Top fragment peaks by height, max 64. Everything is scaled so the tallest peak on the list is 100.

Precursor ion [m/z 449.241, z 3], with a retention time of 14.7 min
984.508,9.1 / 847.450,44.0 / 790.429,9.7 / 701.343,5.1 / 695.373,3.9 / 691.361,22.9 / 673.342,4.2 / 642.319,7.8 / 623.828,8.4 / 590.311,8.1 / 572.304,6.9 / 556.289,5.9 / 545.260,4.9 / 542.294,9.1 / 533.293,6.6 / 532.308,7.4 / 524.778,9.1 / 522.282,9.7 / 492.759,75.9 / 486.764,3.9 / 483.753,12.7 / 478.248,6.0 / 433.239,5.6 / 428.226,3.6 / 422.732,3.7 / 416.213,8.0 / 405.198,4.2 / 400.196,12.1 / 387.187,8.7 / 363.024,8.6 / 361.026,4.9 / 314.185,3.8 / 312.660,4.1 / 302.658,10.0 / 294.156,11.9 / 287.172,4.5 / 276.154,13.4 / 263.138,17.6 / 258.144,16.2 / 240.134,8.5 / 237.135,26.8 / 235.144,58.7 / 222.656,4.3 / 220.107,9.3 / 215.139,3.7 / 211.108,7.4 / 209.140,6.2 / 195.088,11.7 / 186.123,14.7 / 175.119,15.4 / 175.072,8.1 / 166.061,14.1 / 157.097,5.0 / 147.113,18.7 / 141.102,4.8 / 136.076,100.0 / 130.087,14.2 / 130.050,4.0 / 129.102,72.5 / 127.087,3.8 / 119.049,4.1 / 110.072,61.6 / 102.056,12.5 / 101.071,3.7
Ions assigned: y1 (147.113); y2 (276.154); y3 (405.198); y4 (533.293); y5 (590.311); y6 (691.361); y7 (790.429); y8 (847.450); y9 (984.508); y9++ (492.759); y10++ (542.294); y11++ (623.828); b2 (263.138); b5 (556.289); y1-H2O (129.102); y1-NH3 (130.087); y2-H2O (258.144); y3-H2O (387.187); y5-H2O (572.304); y9-H2O++ (483.753); a2 (235.144); internal GV (157.097); internal GK (186.123); internal HG (195.088); internal VH-CO (209.140); internal VH (237.135); internal TGK (287.172); internal VHG (294.156); internal YVH (400.196); internal TGKE (416.213); E immonium (102.056); H immonium (110.072); Y immonium (136.076)
First choice: VYVHGVTGKEEK [near certain]
Monoisotopic mass: 1344.7038 Da | Explained intensity: 78% | Cleavages seen: 11 of 11 | Protein match: Major egg antigen p40 (onco2, B5BV14) | Protein's organism: Echinococcus multilocularis | Neutral mass: 1344.701 Da | Stretches of unproven order: none

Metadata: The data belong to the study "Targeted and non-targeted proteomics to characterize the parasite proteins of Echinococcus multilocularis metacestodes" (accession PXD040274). Sample from Echinococcus multilocularis. Experimental condition: material: metacestode vesicle tissue; method: nanoLC C18, Q Exactive, data-dependent label-free. The digest was prepared with trypsin. Fragmentation method: HCD.